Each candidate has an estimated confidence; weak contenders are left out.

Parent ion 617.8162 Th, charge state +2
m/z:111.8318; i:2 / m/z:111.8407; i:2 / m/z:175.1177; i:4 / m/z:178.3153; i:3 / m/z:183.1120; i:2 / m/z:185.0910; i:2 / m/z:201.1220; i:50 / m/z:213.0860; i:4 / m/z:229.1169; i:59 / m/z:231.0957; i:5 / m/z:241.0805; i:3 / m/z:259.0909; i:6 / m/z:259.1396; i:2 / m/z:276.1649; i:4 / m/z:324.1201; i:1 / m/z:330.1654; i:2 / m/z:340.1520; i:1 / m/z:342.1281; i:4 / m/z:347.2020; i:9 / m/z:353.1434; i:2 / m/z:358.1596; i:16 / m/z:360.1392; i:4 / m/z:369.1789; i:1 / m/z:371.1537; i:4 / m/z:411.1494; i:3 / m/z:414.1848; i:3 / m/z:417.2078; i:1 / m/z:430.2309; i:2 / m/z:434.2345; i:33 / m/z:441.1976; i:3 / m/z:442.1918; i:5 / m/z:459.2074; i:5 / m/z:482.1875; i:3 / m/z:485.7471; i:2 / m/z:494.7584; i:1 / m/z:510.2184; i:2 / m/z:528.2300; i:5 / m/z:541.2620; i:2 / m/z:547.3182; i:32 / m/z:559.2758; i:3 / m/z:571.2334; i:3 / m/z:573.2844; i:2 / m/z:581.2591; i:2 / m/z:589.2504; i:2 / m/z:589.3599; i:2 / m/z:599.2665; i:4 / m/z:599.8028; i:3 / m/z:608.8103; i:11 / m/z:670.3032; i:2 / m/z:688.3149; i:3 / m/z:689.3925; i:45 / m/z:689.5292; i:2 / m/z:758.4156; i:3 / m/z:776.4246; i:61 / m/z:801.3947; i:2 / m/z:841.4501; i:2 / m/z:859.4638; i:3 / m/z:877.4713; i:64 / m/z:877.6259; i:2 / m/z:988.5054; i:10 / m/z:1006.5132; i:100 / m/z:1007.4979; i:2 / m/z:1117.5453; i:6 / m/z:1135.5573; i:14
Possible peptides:
- VEETSAALSATR: 0.99
Mods: none
Theoretical neutral mass: 1233.6201 Da
Intensity explained: 91%
Backbone bonds with an ion: 10 of 11
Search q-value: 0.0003
Residues whose order the peaks leave open: none
Ion assignments:
175.12  y1
201.12  a2
213.09  ET-H2O internal
229.12  b2
231.10  ET internal
241.08  EE-H2O internal
259.09  EE internal
259.14  y2-NH3
276.16  y2
330.17  a3
340.15  b3-H2O
342.13  EET-H2O internal
347.20  y3
358.16  b3
360.14  EET internal
417.21  y4-NH3
430.23  y9-H2O 2+
434.23  y4
441.20  b4-H2O
459.21  b4
494.76  y10-H2O 2+
528.23  b5-H2O
547.32  y5
559.28  y11-H2O 2+
599.27  b6-H2O
608.81  prec-H2O 2+
670.30  b7-H2O
688.31  b7
689.39  y7
758.42  y8-H2O
776.42  y8
801.39  b8
859.46  y9-H2O
877.47  y9
988.51  y10-H2O
1006.51  y10
1117.55  y11-H2O
1135.56  y11

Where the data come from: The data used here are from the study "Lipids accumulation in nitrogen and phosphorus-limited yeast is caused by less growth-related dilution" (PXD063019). Organisms in this study: Yarrowia lipolytica and Rhodotorula toruloides. Sample conditions: strain: IFO0880; material: cells; method: label-free data-dependent acquisition, Orbitrap Fusion Lumos. Enzyme used for proteolysis: trypsin. Fragmentation was done with HCD.